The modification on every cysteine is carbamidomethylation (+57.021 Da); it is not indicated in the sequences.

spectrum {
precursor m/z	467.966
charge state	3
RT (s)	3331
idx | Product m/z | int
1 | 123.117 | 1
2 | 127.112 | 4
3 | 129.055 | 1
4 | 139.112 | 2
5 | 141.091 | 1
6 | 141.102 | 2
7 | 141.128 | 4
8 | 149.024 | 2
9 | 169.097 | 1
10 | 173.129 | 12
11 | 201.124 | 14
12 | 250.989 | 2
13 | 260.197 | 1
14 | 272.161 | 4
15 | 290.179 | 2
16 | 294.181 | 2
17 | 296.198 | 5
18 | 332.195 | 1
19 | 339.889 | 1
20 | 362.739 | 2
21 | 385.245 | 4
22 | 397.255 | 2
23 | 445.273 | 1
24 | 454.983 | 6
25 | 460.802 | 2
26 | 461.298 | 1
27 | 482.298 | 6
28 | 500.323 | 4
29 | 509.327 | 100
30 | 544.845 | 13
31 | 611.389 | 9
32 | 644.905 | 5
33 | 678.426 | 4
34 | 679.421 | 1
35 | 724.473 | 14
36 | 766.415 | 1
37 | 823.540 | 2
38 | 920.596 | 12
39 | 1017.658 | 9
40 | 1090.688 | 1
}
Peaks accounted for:
- 509.327: y9²⁺
- 201.124: b2
- 724.473: y6
- 544.845: y10²⁺
- 173.129: a2
- 920.596: y8
- 611.389: y5
- 482.298: b5
- 644.905: y12²⁺
- 296.198: b3-H2O
- 385.245: b4
- 500.323: y9-H2O²⁺
- 272.161: internal SLA
- 678.426: b7
- 823.540: y7
- 460.802: y8²⁺
- 362.739: y6²⁺
- 141.102: internal AP-CO
- 294.181: internal PPV
- 397.255: y3
- 169.097: internal AP
- 260.197: y2
Peptide call: ISLAPPVLTLHLK
Confidence: 99%
Other contenders: -
Modifications: none | Molecular formula: C67H116N16O16 | From protein: Ubiquitin carboxyl-terminal hydrolase 16 (USP16, Q9Y5T5) | Neutral mass: 1400.876 Da

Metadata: This sample is of Homo sapiens origin. Dissociation method: HCD.